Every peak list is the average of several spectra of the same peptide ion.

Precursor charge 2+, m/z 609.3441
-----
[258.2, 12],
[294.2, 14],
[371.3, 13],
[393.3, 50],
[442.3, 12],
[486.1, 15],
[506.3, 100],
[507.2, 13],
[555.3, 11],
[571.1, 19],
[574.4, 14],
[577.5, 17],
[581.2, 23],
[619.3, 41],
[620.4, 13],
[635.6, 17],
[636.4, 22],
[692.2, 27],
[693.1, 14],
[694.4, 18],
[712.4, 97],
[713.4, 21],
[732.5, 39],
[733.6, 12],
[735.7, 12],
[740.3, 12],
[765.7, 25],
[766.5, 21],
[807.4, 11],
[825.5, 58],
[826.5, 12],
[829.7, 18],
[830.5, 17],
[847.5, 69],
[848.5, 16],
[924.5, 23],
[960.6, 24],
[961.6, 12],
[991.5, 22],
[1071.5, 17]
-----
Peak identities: 294.2: y2+ +M[Oxidation]K, 393.3: y3+ +V, 506.3: y4+ +I, 619.3: y5+ +L, 732.5: y6+ +L, 847.5: y7+ +D, 960.6: y8+ +L, 258.2: b3+ +GAE, 371.3: b4+ +L, 486.1: b5+ +D, 712.4: b7+ +LL, 825.5: b8+ +I, 924.5: b9+ +V, 1071.5: b10+ +M[Oxidation], 694.4: b7-H2O+, 807.4: b8-H2O+, 581.2: b6-H2O+ or y10++, 507.2: y4+ 13C, 620.4: y5+ 13C, 713.4: b7+ 13C, 733.6: y6+ 13C, 826.5: b8+ 13C, 848.5: y7+ 13C, 961.6: y8+ 13C
Peptide call: GAELDLLIVM[Oxidation]K [99%]
Formula: C54H96N12O17S; Cleavages seen: 8 of 10; Source protein: Glycine cleavage system transcriptional repressor (gcvR, P0A9I3); Protein positions: 72-82; Taxon: Escherichia coli; Order not shown by the fragments: G1-E3

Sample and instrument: The biological source of the sample is Escherichia coli. The spectra were recorded with CID fragmentation. Fragment tolerance: 0.5 m/z.